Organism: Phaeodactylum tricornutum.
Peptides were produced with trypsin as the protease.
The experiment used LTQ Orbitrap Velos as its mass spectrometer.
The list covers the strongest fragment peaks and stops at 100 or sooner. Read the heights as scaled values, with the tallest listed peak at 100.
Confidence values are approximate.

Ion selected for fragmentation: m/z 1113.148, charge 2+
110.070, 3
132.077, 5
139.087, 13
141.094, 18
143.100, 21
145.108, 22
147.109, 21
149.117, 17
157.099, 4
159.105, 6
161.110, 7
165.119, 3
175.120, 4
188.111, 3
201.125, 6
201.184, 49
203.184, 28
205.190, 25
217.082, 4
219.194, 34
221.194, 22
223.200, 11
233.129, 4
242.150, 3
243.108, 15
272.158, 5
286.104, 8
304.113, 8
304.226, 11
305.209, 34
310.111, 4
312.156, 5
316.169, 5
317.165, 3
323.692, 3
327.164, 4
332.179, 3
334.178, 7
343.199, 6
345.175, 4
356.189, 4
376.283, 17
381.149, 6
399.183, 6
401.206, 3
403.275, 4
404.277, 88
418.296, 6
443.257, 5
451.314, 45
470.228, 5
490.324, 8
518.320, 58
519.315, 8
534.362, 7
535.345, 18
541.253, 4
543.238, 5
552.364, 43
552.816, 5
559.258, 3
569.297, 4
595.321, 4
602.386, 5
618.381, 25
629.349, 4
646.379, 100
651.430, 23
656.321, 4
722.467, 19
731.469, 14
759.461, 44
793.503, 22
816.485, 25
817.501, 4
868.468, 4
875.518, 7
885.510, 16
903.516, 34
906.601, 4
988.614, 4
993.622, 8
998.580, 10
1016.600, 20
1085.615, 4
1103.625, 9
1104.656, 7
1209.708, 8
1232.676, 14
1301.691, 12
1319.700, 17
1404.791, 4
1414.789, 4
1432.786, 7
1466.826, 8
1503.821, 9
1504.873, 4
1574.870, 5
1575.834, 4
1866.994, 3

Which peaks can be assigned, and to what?
ion	m/z
y(1)	451.314
y(2)	552.364
y(3)	651.430
y(4)	722.467
y(5)	793.503
y(7)	993.622
y(9)	1209.708
y(12)	1466.826
b(1)	404.277
b(2)	518.320
b(3)	646.379
b(4)	759.461
b(5)	816.485
b(6)	903.516
b(7)	1016.600
b(8)	1103.625
b(9)	1232.676
b(10)	1319.700
b(11)	1432.786
b(12)	1503.821
b(13)	1574.870
y(8)-H2O	1104.656
b(3)-NH3	629.349
b(6)-H2O	885.510
b(7)-H2O	998.580
b(8)-H2O	1085.615
b(10)-H2O	1301.691
b(11)-H2O	1414.789
a(1)	376.283
a(2)	490.324
a(3)	618.381
a(4)	731.469
a(6)	875.518
a(11)	1404.791
int(SE)	217.082
int(QI)	242.150
int(NQ)	243.108
int(SIA)	272.158
int(SES-H2O)	286.104
int(SES)	304.113
int(GSIS)	345.175
int(NQI)	356.189
intact tag	305.209

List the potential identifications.
(+304.21)-VNQIGSISESIAAVTK(+304.21) 0.99

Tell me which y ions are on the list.
y1, y2, y3, y4, y5, y7, y9 and y12.

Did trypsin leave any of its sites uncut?
None.

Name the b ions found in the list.
b1, b2, b3, b4, b5, b6, b7, b8, b9, b10, b11, b12 and b13.

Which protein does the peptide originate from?
phosphopyruvate hydratase (Q5WQL9), residues 329 to 344.